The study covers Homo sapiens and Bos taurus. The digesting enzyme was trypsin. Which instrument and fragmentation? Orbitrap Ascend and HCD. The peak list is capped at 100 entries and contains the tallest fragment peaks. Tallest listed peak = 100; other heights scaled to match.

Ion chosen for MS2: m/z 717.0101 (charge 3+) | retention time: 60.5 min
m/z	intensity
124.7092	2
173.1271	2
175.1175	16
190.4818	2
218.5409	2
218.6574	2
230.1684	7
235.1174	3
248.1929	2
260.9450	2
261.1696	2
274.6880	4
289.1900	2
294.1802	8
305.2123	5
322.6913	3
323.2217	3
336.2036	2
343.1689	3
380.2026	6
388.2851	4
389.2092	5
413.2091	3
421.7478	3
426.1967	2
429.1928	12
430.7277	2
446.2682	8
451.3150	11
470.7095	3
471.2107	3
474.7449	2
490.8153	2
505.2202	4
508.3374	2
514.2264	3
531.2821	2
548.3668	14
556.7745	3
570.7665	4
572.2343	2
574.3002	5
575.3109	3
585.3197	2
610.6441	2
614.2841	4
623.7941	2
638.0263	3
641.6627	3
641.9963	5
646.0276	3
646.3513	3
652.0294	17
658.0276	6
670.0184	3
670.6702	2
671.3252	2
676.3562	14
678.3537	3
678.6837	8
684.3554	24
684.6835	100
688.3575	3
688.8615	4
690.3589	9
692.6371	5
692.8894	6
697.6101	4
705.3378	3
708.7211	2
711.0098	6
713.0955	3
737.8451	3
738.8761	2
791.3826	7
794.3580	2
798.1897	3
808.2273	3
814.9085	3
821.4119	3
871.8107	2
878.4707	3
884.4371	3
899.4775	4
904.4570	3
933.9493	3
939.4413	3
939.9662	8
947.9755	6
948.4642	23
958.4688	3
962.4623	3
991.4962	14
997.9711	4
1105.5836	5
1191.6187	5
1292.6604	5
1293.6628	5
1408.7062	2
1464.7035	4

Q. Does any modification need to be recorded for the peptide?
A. Yes. On the peptide: a TMTpro tag on the N-terminus and phosphorylation on S3.

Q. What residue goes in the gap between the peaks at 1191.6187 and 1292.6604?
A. Observed difference: 101.0417. Matching residue: threonine (T). Residue mass: 101.0477.

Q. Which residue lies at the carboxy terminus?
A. Arginine, i.e. R.

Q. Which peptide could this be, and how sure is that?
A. (tmtpro)-RGS(ph)GDTSISIDTEASIR - 0.99

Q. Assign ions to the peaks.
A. 175.1175 [y1], 294.1802 [b3-H3PO4++], 305.2123 [tag ion], 322.6913 [b4-H3PO4++], 343.1689 [b3++], 380.2026 [b5-H3PO4++], 429.1928 [b5++], 430.7277 [b6-H3PO4++], 446.2682 [y4], 470.7095 [b6-H2O++], 471.2107 [b6-H2O++ iso1], 514.2264 [b7-H2O++], 570.7665 [b8-H2O++], 574.3002 [b9-H3PO4++], 575.3109 [y5], 614.2841 [b9-H2O++], 676.3562 [y6], 684.3554 [prec-H3PO4+++], 688.3575 [b11-H3PO4++], 688.8615 [b11-H3PO4++ iso1], 711.0098 [prec-H2O+++], 738.8761 [b12-H3PO4++], 791.3826 [y7], 991.4962 [y9], 1191.6187 [y11], 1292.6604 [y12], 1293.6628 [y12 iso1], 1464.7035 [y14]